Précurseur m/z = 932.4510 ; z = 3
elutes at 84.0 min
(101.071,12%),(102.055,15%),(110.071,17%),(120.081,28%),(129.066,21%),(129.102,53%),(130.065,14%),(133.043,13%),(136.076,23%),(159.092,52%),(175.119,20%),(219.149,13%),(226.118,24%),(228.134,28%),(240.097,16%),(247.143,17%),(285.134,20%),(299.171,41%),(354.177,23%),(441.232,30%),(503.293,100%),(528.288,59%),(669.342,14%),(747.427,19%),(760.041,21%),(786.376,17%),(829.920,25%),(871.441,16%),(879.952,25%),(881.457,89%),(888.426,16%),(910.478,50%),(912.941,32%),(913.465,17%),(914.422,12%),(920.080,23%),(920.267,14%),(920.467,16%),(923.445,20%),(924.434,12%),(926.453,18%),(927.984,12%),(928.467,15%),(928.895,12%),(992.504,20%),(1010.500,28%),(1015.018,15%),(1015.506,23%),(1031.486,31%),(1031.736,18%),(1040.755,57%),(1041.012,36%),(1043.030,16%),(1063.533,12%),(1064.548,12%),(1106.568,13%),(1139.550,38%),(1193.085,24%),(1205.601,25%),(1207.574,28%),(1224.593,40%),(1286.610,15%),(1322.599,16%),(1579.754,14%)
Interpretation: KGIFGMIYPGC(cam)PSTFEEPQQPQQR (good, 90%)
PTMs: carbamidomethylation on C11
Elemental formula: C124H187N33O37S2
Monoisotopic mass: 2794.3207 Da
Bonds covered: 11 of 23
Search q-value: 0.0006
Observed mass: 2794.331 Da
Order not fixed by the main ion series: K1-G5, M6-I7, P9-G10, P12-T14, P18-Q20, P21-Q23
Explained peaks:
(101.071,12%) = immonium Q,(102.055,15%) = immonium E,(110.071,17%) = ?,(120.081,28%) = immonium F,(129.066,21%) = ?,(129.102,53%) = ?,(130.065,14%) = ?,(133.043,13%) = immonium C(cam),(136.076,23%) = immonium Y,(159.092,52%) = ?,(175.119,20%) = y1,(219.149,13%) = ?,(226.118,24%) = ?,(228.134,28%) = ?,(240.097,16%) = ?,(247.143,17%) = ?,(285.134,20%) = ?,(299.171,41%) = ?,(354.177,23%) = internal-PQQ,(441.232,30%) = y7++,(503.293,100%) = b5,(528.288,59%) = y4,(669.342,14%) = ?,(747.427,19%) = b7,(760.041,21%) = ?,(786.376,17%) = y13++,(829.920,25%) = ?,(871.441,16%) = ?,(879.952,25%) = ?,(881.457,89%) = y7,(888.426,16%) = ?,(910.478,50%) = b8,(912.941,32%) = ?,(913.465,17%) = ?,(914.422,12%) = ?,(920.080,23%) = ?,(920.267,14%) = ?,(920.467,16%) = ?,(923.445,20%) = ?,(924.434,12%) = ?,(926.453,18%) = parent-H2O+++,(927.984,12%) = ?,(928.467,15%) = ?,(928.895,12%) = ?,(992.504,20%) = ?,(1010.500,28%) = y8,(1015.018,15%) = ?,(1015.506,23%) = ?,(1031.486,31%) = ?,(1031.736,18%) = ?,(1040.755,57%) = ?,(1041.012,36%) = ?,(1043.030,16%) = ?,(1063.533,12%) = ?,(1064.548,12%) = b10,(1106.568,13%) = ?,(1139.550,38%) = y9,(1193.085,24%) = ?,(1205.601,25%) = ?,(1207.574,28%) = b11-NH3,(1224.593,40%) = b11,(1286.610,15%) = y10,(1322.599,16%) = ?,(1579.754,14%) = ?

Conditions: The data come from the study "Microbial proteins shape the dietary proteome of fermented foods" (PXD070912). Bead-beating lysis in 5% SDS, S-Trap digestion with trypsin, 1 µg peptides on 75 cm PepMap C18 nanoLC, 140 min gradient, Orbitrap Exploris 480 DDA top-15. Conditions of this sample: material: tempeh; extract: SDS lysate, S-Trap tryptic peptides. The sample was digested using trypsin. Tandem mass spectra were obtained on Orbitrap Exploris 480 by means of HCD fragmentation.